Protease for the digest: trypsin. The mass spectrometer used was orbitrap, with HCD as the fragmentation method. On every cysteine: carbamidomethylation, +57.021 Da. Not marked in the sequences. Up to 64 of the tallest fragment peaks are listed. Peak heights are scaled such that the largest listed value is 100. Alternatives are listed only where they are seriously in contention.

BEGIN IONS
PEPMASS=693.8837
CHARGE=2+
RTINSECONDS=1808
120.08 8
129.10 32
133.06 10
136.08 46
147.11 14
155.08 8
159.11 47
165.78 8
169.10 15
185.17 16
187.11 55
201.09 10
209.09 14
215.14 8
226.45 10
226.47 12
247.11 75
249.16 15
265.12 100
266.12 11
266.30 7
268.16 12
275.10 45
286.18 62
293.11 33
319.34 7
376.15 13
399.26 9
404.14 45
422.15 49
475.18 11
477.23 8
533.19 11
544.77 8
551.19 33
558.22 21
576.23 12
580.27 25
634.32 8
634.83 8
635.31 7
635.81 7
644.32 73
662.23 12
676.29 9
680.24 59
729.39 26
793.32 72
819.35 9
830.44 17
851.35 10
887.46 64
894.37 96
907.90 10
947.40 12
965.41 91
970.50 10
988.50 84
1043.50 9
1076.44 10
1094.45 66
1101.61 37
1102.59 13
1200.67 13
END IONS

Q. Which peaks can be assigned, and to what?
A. a2 at 159.11, b2-H2O at 169.10, b2 at 187.11, b3-H2O at 268.16, b3 at 286.18, b4 at 399.26, y6 at 729.39, y7 at 830.44, y8 at 887.46, y9-H2O at 970.50, y9 at 988.50, y10 at 1101.61, y11 at 1200.67

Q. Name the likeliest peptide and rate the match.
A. SVVITGTPEQLSR (confidence 99%)